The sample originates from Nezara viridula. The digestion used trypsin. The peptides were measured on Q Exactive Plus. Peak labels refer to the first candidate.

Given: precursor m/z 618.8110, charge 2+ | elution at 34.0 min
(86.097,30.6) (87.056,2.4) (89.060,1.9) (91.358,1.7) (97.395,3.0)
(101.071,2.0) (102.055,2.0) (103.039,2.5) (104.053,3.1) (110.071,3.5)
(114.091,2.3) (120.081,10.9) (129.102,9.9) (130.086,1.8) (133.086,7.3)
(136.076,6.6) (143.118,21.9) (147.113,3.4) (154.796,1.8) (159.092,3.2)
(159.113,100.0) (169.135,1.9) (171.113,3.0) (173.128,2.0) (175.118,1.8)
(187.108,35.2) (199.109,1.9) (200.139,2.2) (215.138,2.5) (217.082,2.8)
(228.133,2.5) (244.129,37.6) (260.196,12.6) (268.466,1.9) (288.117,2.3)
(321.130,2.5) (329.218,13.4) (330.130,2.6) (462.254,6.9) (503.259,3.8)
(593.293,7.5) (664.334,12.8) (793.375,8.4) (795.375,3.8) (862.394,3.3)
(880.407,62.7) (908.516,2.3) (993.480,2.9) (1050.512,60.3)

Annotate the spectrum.
86.097 [Imm-L/I], 102.055 [Imm-E], 104.053 [Imm-M], 129.102 [y1-H2O], 130.086 [y1-NH3], 143.118 [int GI-CO], 147.113 [y1], 159.113 [a2], 171.113 [int GI], 187.108 [b2], 217.082 [int SE], 244.129 [b3], 260.196 [y2], 288.117 [int SEA], 462.254 [y4], 593.293 [y5], 664.334 [y6], 793.375 [y7], 862.394 [b9], 880.407 [y8], 1050.512 [y10]

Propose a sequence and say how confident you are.
SVGISEAMSDLK (almost certain)

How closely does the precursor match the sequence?
Since the calculated m/z is 618.8107, the error works out to +0.6 ppm.

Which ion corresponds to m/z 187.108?
m/z 187.108 is identified as b2, representing the first 2 residues (SV), charge 1+.